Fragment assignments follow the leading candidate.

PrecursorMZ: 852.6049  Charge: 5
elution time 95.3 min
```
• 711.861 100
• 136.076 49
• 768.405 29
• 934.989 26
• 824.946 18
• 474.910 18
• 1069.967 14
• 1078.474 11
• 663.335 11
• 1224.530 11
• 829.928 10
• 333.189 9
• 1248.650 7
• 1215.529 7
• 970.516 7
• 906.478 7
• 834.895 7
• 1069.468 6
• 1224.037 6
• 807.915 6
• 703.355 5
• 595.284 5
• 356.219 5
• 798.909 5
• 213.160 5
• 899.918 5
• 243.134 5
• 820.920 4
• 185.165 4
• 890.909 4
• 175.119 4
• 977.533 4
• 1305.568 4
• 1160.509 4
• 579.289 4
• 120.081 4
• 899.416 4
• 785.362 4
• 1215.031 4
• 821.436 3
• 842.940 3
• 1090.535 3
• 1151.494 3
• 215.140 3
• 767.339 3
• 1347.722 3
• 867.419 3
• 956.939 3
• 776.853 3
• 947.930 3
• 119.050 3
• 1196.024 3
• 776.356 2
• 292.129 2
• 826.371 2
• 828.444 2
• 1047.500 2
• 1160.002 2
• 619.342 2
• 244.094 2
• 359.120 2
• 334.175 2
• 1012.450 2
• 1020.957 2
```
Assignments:
m/z 175.119: y1
m/z 333.189: y3
m/z 595.284: y5
m/z 579.289: y10^2
m/z 663.335: y12^2
m/z 711.861: y13^2
m/z 474.910: y13^3
m/z 768.405: y14^2
m/z 824.946: y15^2
m/z 906.478: y16^2
m/z 934.989: y17^2
m/z 970.516: y18^2
m/z 785.362: b12^2
m/z 834.895: b13^2
m/z 899.416: b14^2
m/z 1020.957: b16^2
m/z 1078.474: b17^2
m/z 1160.002: b18^2
m/z 1224.037: b20^2
m/z 1305.568: b21^2
m/z 703.355: y13-NH3^2
m/z 767.339: b6-NH3
m/z 776.356: b12-H2O^2
m/z 776.853: b12-NH3^2
m/z 890.909: b14-NH3^2
m/z 947.930: b15-NH3^2
m/z 1012.450: b16-NH3^2
m/z 1069.468: b17-H2O^2
m/z 1069.967: b17-NH3^2
m/z 1151.494: b18-NH3^2
m/z 1215.031: b20-H2O^2
m/z 1215.529: b20-NH3^2
m/z 244.094: internal EN
m/z 292.129: internal YAG
m/z 334.175: internal SFV
m/z 359.120: internal NED
m/z 120.081: imm F
m/z 136.076: imm Y
m/z 899.918: b14^2 M+1
m/z 1160.509: b18^2 M+1
m/z 1224.530: b20^2 M+1
Possible peptides:
1) QHEEFIWLHDSFVENEDYAGYIIPPAPPRPDFDASR with an M+1 precursor (confidence 90%)
Formula: C196H273N49O59
Backbone bonds with an ion: 16 of 35
Organism: Homo sapiens
Residues the ladder does not order: Q1-F12, N15-E16, P25-A26, P27-D31, F32-D33, A34-S35

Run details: The specimen is from Homo sapiens. Sample conditions: material: bladder tissue; method: LC-MS/MS, Q Exactive HF. The protease used was trypsin. Note that fragmentation was by HCD.